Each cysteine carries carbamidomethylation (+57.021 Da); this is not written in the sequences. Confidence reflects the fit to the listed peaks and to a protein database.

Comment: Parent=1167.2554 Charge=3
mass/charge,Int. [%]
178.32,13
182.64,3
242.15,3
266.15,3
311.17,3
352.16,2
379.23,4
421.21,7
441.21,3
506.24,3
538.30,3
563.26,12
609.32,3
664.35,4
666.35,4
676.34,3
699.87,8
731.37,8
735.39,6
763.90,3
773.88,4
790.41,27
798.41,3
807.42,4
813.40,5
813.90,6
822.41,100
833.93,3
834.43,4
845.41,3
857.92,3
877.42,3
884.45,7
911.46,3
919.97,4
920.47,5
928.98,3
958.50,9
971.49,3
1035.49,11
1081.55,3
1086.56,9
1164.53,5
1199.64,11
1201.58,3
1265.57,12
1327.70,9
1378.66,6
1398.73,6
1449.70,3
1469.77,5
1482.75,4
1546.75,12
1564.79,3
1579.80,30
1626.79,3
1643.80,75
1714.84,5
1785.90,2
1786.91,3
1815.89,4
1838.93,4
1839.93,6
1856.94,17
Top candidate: KEYPNVNIQIQAAGSATAPPALTEGTSNLGPM[Oxidation]SR - very high
Mods: oxidation on M32 | Precursor error: +0.9 ppm | Intensity explained: 95% | Bond coverage: 24 of 33 | Observed mass: 3498.744 Da
What each peak is: 242.15 (IQ internal); 266.15 (APP internal); 311.17 (PNV internal); 379.23 (PPAL internal); 421.21 (b3); 506.24 (y4); 538.30 (PNVNI internal); 563.26 (y5); 609.32 (PPALTE internal); 664.35 (b11 2+); 666.35 (PNVNIQ internal); 676.34 (y6); 699.87 (b12 2+); 731.37 (b6); 735.39 (b13 2+); 763.90 (b14 2+); 773.88 (y15 2+); 790.41 (y16-CH4SO 2+); 798.41 (b15-H2O 2+); 807.42 (b15 2+); 813.40 (y16-H2O 2+); 813.90 (y16-H2O 2+ isotope); 822.41 (y16 2+); 833.93 (b16-H2O 2+); 834.43 (b16-H2O 2+ isotope); 845.41 (b7); 857.92 (y17 2+); 877.42 (y8); 884.45 (b17-H2O 2+); 919.97 (b18-H2O 2+); 920.47 (b18-NH3 2+); 928.98 (b18 2+); 958.50 (b8); 971.49 (y10-CH4SO); 1035.49 (y10); 1086.56 (b9); 1164.53 (y11); 1199.64 (b10); 1201.58 (y12-CH4SO); 1265.57 (y12); 1327.70 (b11); 1378.66 (y13); 1398.73 (b12); 1449.70 (y14); 1469.77 (b13); 1482.75 (y30-H2O 2+); 1546.75 (y15); 1579.80 (y16-CH4SO); 1626.79 (y16-NH3); 1643.80 (y16); 1714.84 (y17); 1785.90 (b17); 1786.91 (b17 isotope); 1815.89 (y18); 1838.93 (b18-H2O); 1839.93 (b18-NH3); 1856.94 (b18)

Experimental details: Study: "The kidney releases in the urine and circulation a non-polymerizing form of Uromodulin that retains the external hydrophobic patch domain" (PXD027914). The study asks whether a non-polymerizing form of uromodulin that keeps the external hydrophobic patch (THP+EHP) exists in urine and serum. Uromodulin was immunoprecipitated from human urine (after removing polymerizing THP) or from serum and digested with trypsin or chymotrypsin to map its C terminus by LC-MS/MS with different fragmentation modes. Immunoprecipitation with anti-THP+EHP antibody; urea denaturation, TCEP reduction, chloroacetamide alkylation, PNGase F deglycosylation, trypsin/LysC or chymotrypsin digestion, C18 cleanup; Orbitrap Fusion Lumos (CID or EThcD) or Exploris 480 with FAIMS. Conditions of this sample: organism: Homo sapiens; method: Orbitrap Fusion Lumos, trypsin digest, EThcD. The sample was digested using trypsin. For these spectra the fragmentation method was HCD.